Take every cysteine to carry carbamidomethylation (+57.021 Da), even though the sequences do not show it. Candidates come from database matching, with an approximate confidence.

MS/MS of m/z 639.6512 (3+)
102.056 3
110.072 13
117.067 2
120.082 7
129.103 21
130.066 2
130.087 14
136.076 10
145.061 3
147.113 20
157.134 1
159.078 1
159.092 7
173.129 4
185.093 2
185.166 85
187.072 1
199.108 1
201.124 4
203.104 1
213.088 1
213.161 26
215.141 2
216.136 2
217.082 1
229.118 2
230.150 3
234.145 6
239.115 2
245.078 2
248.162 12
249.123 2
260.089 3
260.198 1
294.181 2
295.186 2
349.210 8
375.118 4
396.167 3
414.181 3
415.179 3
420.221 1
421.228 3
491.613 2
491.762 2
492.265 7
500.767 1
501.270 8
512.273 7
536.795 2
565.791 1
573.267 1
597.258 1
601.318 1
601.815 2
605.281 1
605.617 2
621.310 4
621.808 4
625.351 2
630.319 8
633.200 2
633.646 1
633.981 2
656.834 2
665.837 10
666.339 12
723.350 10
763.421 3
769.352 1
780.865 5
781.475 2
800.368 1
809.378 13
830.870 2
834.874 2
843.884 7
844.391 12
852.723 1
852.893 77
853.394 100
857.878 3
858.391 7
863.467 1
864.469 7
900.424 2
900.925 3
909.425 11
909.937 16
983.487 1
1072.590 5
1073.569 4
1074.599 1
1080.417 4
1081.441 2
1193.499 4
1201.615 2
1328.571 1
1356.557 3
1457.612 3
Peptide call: VLSGDDEEYQRIYTTK
P(correct): 0.99
Other candidates: none
Mods: none
Chemical formula: C83H129N21O31
Theoretical neutral mass: 1915.9163 Da
Bond coverage: 12 of 15
Precursor neutral mass: 1915.932 Da
Stretches of unproven order: V1-L2, Y9-R11
Annotation:
y1: 147.113
y2: 248.162
y3: 349.210
y4: 512.273
y5: 625.351
y8: 1072.590
y8^2+: 536.795
y9: 1201.615
y9^2+: 601.318
y10^2+: 665.837
y11^2+: 723.350
y12^2+: 780.865
y13^2+: 809.378
y14^2+: 852.893
b2: 213.161
y1-H2O: 129.103
y1-NH3: 130.087
y2-H2O: 230.150
y10-H2O^2+: 656.834
y13-H2O^2+: 800.368
y14-H2O^2+: 843.884
y15-H2O^2+: 900.424
y15-NH3^2+: 900.925
a2: 185.166
prec-H2O^3+: 633.646
internal SG-CO: 117.067
internal SG: 145.061
internal LS-CO: 173.129
internal TT-H2O: 185.093
internal LS: 201.124
internal TT: 203.104
internal DE-CO: 217.082
internal DE: 245.078
internal SGD: 260.089
internal SGDD: 375.118
immonium E: 102.056
immonium Y: 136.076
y9^2+ 13C: 601.815
prec-H2O^3+ 13C: 633.981
y10^2+ 13C: 666.339
y14-H2O^2+ 13C: 844.391
y14^2+ 13C: 853.394

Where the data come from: Organism of origin: Homo sapiens. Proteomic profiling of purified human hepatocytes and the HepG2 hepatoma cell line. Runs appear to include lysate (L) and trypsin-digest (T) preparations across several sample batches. Conditions of this sample: method: Q Exactive, LC-MS/MS. Spectra were acquired by HCD fragmentation.